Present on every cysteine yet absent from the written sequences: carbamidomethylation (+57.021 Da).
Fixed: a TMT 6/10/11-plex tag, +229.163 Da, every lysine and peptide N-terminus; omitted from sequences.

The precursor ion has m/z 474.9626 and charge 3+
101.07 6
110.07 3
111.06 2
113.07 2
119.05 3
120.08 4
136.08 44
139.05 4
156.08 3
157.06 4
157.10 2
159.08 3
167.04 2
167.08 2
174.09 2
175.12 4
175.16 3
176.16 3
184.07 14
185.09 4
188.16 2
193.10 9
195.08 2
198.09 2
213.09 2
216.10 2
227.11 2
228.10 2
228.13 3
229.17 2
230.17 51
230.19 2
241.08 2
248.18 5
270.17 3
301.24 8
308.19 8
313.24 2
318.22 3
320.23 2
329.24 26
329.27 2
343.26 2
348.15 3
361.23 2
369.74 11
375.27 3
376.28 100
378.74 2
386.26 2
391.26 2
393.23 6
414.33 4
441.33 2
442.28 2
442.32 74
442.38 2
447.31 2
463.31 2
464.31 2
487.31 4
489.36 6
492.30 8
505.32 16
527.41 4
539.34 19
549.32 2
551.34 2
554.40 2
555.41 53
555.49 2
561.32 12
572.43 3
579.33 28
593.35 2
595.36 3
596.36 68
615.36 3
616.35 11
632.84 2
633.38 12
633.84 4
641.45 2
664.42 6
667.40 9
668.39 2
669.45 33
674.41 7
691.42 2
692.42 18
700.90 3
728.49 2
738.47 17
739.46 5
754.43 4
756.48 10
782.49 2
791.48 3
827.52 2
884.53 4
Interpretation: VLINSAGYK (confident)
Modifications: only the fixed ones
Calculated mass: 1421.8648 Da
Precursor mass error: +0.8 ppm
Matched intensity: 66%
Backbone bonds with an ion: 8 of 8
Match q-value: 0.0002
Protein's organism: Gallus gallus
Fragment ions:
136.08 Y immonium
159.08 int(SA)
198.09 int(SAG-H2O)
216.10 int(SAG)
228.13 int(IN)
230.17 tag ion
270.17 y2^2
301.24 a1
329.24 b1
376.28 y1
414.33 a2
442.32 b2
527.41 a3
539.34 y2
555.41 b3
579.33 y3-NH3
596.36 y3
641.45 a4
667.40 y4
669.45 b4
728.49 a5
738.47 b5-H2O
754.43 y5
756.48 b5
827.52 b6
884.53 b7

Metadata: In terms of species, the sample is from Gallus gallus. Peptides were produced with trypsin as the protease. Instrument used: Q Exactive Plus. Fragmentation used: HCD.